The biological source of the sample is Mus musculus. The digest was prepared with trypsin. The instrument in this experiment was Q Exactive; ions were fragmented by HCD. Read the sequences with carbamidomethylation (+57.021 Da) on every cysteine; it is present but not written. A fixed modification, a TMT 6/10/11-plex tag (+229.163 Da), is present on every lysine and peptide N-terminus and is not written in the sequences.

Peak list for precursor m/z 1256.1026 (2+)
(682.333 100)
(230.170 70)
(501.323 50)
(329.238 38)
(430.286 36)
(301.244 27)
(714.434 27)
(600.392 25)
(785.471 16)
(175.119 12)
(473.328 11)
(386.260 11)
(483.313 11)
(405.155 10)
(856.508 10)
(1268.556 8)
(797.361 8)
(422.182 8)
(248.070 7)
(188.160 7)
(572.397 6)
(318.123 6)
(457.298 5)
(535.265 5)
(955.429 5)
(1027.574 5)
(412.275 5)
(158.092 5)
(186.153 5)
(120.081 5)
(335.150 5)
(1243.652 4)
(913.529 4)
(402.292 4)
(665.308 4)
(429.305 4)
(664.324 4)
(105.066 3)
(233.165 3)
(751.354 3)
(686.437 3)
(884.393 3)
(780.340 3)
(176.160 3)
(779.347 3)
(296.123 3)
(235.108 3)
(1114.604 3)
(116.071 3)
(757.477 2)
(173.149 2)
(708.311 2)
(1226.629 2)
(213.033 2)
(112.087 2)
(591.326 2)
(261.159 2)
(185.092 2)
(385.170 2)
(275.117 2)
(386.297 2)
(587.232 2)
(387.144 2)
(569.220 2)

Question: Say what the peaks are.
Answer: [(175.12, "y1 +R"), (335.15, "y2 +C"), (422.18, "y3 +S"), (535.27, "y4 +I"), (682.33, "y5 +F"), (797.36, "y6 +N[Deamidated]"), (884.39, "y7 +S"), (955.43, "y8 +A"), (1268.56, "y11 +PSE"), (329.24, "b1 +V"), (430.29, "b2 +T"), (501.32, "b3 +A"), (600.39, "b4 +V"), (714.43, "b5 +N"), (785.47, "b6 +A"), (856.51, "b7 +A"), (913.53, "b8 +G"), (1027.57, "b9 +N"), (1114.60, "b10 +S"), (1243.65, "b11 +E"), (158.09, "y1-NH3"), (318.12, "y2-NH3"), (405.16, "y3-NH3"), (664.32, "y5-H2O"), (665.31, "y5-NH3"), (779.35, "y6-H2O"), (780.34, "y6-NH3"), (412.28, "b2-H2O"), (483.31, "b3-H2O"), (1226.63, "b11-NH3"), (301.24, "a1"), (402.29, "a2"), (473.33, "a3"), (572.40, "a4"), (686.44, "a5"), (757.48, "a6"), (185.09, "internal PS"), (233.17, "internal FI-CO"), (248.07, "internal SC"), (261.16, "internal FI"), (385.17, "internal PSEA"), (587.23, "internal PSEASN[Deamidated]"), (112.09, "immonium R-NH3"), (120.08, "immonium F"), (230.17, "intact tag")]

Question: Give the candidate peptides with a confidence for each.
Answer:
1. VTAVNAAGNSEPSEASN[Deamidated]FISCR, confident, 99%

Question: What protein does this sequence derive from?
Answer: Titin (Ttn, A2ASS6), residues 31104 to 31125.

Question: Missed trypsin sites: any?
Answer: The peptide contains none.

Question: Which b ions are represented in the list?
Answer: b1, b2, b3, b4, b5, b6, b7, b8, b9, b10 and b11.

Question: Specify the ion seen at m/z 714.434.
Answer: You are looking at b5 at m/z 714.434, which corresponds to the first 5 residues (VTAVN), charge 1+.